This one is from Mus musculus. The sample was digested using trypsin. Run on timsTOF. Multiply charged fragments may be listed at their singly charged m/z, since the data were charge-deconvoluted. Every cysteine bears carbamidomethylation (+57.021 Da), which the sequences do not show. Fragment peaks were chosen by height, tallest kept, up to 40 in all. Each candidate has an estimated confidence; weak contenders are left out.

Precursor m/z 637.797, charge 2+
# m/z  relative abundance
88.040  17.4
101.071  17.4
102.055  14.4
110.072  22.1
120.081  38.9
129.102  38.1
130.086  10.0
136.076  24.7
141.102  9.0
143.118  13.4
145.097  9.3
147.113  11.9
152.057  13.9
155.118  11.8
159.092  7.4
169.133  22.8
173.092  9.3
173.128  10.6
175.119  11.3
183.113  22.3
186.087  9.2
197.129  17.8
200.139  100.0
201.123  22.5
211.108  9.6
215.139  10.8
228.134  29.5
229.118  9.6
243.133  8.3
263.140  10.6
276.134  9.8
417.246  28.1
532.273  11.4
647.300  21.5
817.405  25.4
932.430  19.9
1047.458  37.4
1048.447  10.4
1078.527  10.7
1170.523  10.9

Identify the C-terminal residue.
The residue is leucine or isoleucine (L/I).

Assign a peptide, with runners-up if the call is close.
NLDDGIDDERL
Confidence in the match: 99%
Could also be: n/a

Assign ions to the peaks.
88.040: immonium D, 102.055: immonium E, 200.139: a2, 211.108: b2-NH3, 228.134: b2, 417.246: y3, 532.273: y4, 647.300: y5, 817.405: y7, 932.430: y8, 1047.458: y9

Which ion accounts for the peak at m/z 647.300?
Peak at m/z 647.300, assigned y5: the last 5 residues (DDERL), charge 1+.

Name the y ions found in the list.
y3, y4, y5, y7, y8 and y9.

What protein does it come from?
Polyadenylate-binding protein 1 (Pabpc1, P29341), residues 300 to 310; number of other genes with the same peptide: 3.

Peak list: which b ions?
b2.